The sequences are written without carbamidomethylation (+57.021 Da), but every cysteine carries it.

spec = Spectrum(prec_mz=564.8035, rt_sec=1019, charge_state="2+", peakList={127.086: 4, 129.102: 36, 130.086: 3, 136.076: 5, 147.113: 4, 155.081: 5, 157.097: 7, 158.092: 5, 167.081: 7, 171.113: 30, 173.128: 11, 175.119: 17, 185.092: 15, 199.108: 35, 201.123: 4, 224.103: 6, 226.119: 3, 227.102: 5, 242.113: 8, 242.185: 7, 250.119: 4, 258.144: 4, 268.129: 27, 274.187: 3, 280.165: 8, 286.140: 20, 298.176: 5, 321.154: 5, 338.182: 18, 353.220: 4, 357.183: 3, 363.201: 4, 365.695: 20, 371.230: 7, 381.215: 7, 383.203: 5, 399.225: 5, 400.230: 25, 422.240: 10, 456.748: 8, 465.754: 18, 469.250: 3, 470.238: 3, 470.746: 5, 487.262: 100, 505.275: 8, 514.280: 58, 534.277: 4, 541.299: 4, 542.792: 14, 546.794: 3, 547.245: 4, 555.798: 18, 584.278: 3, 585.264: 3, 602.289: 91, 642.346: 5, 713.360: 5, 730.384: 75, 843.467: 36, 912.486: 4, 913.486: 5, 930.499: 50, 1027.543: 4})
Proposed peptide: TPSLKDSPAGR
Confidence in the match: confident, 99%
Modified residues: none
Monoisotopic mass: 1127.5935 Da
Neutral mass: 1127.592 Da
Residues whose order the peaks leave open: P8-G10
Identified fragments: 175.119: y_1, 400.230: y_4, 487.262: y_5, 602.289: y_6, 730.384: y_7, 365.695: y_7^2, 843.467: y_8, 422.240: y_8^2, 930.499: y_9, 465.754: y_9^2, 514.280: y_10^2, 199.108: b_2, 286.140: b_3, 399.225: b_4, 642.346: b_6, 158.092: y_1-17, 383.203: y_4-17, 469.250: y_5-18, 470.238: y_5-17, 584.278: y_6-18, 585.264: y_6-17, 713.360: y_7-17, 357.183: y_7-17^2, 912.486: y_9-18, 456.748: y_9-18^2, 505.275: y_10-18^2, 268.129: b_3-18, 381.215: b_4-18, 171.113: a_2, 258.144: a_3, 371.230: a_4, 555.798: precursor-18^2, 157.097: PS-28 internal, 167.081: PS-18 internal, 173.128: SL-28 internal, 185.092: PS internal, 201.123: SL internal, 226.119: PAG internal, 242.185: LK internal, 280.165: PSL-18 internal, 298.176: PSL internal, 541.299: PSLKD internal

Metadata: Sample conditions: run type: standard. Fragment ions were generated by HCD. These are synthetic peptides, not a digest.